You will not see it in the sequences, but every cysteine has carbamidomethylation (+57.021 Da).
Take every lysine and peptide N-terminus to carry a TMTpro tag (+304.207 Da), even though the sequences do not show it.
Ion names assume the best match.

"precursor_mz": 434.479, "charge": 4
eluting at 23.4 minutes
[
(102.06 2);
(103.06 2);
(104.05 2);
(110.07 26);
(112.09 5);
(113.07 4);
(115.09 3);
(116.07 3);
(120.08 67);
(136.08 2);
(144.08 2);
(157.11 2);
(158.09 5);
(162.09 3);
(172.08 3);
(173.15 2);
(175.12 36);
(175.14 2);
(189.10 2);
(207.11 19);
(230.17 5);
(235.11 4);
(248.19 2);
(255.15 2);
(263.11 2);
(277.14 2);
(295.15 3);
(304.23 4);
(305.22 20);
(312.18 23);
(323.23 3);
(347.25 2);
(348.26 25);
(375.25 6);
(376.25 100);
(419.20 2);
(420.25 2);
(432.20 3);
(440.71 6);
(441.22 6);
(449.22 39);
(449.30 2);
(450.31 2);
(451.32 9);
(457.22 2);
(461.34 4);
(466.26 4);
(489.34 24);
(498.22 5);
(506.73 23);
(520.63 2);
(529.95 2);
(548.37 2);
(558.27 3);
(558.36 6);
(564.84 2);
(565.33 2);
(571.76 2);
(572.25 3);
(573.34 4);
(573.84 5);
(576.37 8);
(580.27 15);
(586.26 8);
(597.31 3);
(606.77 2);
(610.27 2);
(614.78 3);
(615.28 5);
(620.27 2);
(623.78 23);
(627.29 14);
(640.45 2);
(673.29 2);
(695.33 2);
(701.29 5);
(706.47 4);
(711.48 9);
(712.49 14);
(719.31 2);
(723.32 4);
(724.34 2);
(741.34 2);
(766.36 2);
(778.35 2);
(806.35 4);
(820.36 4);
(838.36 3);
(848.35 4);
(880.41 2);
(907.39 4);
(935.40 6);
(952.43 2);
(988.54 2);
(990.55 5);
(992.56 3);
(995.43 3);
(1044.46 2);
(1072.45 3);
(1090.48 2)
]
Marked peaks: 175.12 = y1 +R, 312.18 = y2 +H, 441.22 = y3 +E, 627.29 = y5 +GE, 449.22 = y7^2+ +NR, 506.73 = y8^2+ +D, 580.27 = y9^2+ +F, 623.78 = y10^2+ +S, 376.25 = b1 +A, 489.34 = b2 +L, 576.37 = b3 +S, 157.11 = y1-H2O, 158.09 = y1-NH3, 295.15 = y2-NH3, 766.36 = y6-NH3, 880.41 = y7-NH3, 440.71 = y7-NH3^2+, 995.43 = y8-NH3, 498.22 = y8-NH3^2+, 571.76 = y9-NH3^2+, 614.78 = y10-H2O^2+, 558.36 = b3-H2O, 348.26 = a1, 461.34 = a2, 548.37 = a3, 207.11 = SF-CO internal, 235.11 = SF internal, 263.11 = FD internal, 457.22 = NRGE internal, 102.06 = E immonium, 110.07 = H immonium, 112.09 = R-NH3 immonium, 120.08 = F immonium, 305.22 = tag ion
Suggested sequence: ALSFDNRGEEHR
Probability correct: 99%
Could also be: -
PTMs: only the fixed ones; Share of listed intensity explained: 71%; Bond coverage: 9 of 11; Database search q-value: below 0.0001; Source protein: Protein kinase C epsilon type (Prkce, P16054); Precursor neutral mass: 1733.887 Da; Order taken from the database: N6-R7, G8-E9

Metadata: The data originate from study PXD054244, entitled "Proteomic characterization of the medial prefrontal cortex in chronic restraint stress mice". Sample from Mus musculus. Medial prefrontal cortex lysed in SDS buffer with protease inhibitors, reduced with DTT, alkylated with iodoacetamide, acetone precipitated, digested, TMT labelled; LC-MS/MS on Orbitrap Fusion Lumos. Sample details: material: medial prefrontal cortex. Enzymatic digestion was performed using trypsin. MS instrument: Orbitrap Fusion Lumos.